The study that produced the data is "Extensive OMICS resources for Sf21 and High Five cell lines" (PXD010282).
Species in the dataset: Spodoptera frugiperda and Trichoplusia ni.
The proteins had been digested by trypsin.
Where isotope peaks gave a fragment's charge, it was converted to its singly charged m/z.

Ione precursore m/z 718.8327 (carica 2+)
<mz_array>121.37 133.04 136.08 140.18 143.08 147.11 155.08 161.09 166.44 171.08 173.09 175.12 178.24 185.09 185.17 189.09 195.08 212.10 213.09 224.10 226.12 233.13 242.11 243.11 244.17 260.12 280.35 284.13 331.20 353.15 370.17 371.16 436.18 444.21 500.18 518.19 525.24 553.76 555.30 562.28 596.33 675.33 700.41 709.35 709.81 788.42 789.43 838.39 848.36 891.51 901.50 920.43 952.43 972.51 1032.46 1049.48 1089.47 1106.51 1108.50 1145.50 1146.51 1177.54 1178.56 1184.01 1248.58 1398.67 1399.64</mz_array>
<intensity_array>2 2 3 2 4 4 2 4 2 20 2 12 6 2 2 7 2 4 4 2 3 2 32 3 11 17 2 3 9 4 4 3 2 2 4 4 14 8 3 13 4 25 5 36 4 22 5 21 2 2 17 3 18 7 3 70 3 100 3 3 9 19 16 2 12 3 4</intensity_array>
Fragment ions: y1 +R (175.12), y4 +C(+57.02)NI (562.28), y5 +F (709.35), y6 +E (838.39), y7 +N (952.43), y8 +P (1049.48), y8 2+ (525.24), y9 +G (1106.51), y9 2+ (553.76), y10 +A (1177.54), y11 +A (1248.58), y12 2+ +T (675.33), b2 +ST (189.09), b3 +A (260.12), y8-NH3 (1032.46), y9-NH3 (1089.47), b2-H2O (171.08), b3-H2O (242.11), b5-H2O (370.17), a2 (161.09), int. AA (143.08), int. GP (155.08), int. TA (173.09), int. PN (212.10), int. AGP (226.12), Imm-C(cam) (133.04)
Candidate sequences:
- STAAGPNEFC(+57.02)NIR	very high
Modifications: carbamidomethylation on C10 | Molecular formula: C59H93N19O21S | Calculated mass: 1435.6514 Da | Precursor mass error: -0.4 ppm | Explained intensity: 70% | Cleavages seen: 10 of 12 | From protein: Protein FRG1 homolog (LOC113505933, A0A7E5WVQ6) | Measured neutral mass: 1435.651 Da